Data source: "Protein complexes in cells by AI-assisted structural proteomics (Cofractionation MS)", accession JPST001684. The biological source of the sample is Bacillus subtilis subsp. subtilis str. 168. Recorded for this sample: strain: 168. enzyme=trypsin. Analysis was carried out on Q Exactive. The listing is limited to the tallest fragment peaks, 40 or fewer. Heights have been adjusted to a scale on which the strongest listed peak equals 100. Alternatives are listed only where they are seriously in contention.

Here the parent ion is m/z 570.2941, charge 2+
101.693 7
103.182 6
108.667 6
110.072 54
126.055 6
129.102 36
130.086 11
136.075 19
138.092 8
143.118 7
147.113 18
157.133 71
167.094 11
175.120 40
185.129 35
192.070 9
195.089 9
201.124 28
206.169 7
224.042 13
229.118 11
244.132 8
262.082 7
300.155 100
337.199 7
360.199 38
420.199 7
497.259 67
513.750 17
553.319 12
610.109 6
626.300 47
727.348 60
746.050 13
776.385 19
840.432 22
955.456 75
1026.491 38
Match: IADLTEHGQR
Certainty: 99%
Close rivals: none in contention
Mass error: +0.5 ppm
Matched intensity: 76%
Bonds covered: 8 of 9
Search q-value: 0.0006
Protein: GTPase Obg (obg, P20964)
Location: 104-113
Observed mass: 1138.574 Da
Specificity: one end was not made by the enzyme
Order not fixed by the main ion series: G8-Q9
Matched peaks:
300.16  b3+
955.46  y8+
157.13  a2+
497.26  y4+
727.35  y6+
110.07  imm(H)
626.30  y5+
175.12  y1+
360.20  y3+
1026.49  y9+
185.13  b2+
201.12  internal DL-CO
840.43  y7+
513.75  y9++
167.09  internal HG-CO
229.12  internal DL
195.09  internal HG